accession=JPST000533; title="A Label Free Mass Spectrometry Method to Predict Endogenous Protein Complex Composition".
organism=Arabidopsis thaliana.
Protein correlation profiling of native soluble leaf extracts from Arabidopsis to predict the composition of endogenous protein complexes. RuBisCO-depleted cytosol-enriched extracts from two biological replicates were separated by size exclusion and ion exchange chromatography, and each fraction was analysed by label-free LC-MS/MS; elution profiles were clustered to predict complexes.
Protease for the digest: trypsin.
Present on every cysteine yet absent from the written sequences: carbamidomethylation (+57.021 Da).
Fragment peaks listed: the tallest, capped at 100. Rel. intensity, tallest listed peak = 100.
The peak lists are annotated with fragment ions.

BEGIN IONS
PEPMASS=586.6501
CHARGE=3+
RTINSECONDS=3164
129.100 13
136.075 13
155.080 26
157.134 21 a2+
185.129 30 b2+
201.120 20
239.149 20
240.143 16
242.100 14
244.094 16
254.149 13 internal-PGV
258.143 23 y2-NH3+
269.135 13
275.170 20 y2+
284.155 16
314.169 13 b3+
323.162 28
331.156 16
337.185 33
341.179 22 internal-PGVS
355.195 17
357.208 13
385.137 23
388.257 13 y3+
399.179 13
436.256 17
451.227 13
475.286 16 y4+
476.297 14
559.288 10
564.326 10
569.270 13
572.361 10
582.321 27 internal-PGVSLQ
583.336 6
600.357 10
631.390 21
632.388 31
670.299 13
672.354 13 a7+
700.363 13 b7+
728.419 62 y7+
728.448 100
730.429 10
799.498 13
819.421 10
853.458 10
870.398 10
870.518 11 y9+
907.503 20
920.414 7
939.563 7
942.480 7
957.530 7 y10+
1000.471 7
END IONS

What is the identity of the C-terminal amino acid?
Lysine (K).

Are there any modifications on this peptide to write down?
Nope.

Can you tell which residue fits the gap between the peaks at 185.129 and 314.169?
Between the peaks lies a gap of 129.040, matching glutamate (E), for which the residue mass is 129.043.

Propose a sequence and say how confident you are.
LAEGTDITSAAPGVSLQK [0.99]

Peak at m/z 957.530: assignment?
Peak m/z 957.530 -> y10+: the last 10 residues (SAAPGVSLQK), charge 1+.